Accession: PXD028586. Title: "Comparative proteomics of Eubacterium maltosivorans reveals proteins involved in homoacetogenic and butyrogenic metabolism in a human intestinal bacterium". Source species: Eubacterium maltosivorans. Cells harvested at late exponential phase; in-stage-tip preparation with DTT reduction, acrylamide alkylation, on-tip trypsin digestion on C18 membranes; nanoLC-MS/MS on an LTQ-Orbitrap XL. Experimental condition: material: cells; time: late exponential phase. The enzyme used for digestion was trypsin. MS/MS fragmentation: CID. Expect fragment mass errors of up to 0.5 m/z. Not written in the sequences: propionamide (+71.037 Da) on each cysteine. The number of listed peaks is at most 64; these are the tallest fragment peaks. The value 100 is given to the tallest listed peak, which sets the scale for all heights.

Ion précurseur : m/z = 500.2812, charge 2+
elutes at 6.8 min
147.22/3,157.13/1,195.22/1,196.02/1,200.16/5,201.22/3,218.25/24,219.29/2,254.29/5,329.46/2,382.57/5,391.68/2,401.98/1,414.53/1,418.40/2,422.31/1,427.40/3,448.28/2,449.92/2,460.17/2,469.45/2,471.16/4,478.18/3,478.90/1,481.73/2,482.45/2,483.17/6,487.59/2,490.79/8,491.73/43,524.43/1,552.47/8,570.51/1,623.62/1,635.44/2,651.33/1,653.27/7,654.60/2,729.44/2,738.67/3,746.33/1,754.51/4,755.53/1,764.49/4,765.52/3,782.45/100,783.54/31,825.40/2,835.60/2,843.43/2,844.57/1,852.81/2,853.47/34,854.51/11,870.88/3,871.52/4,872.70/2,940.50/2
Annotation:
ion	m/z
y1 +K	147.22
y2 +A	218.25
y4 +TE	448.28
y8	843.43
b2 +RP	254.29
b5 +QGL	552.47
b6 +T	653.27
b7 +E	782.45
b8 +A	853.47
y2-18	200.16
y7-17	729.44
b7-18	764.49
a7	754.51
precursor-18^2	491.73
b7 M+1	783.54
y8 M+1	844.57
b8 M+1	854.51
Possible sequences:
* RPQGLTEAK: 99%
Formula: C42H74N14O14
Calculated monoisotopic mass: 998.5509 Da
Matched intensity: 76%
Precursor neutral mass: 998.548 Da
Order not shown by the fragments: Q3-L5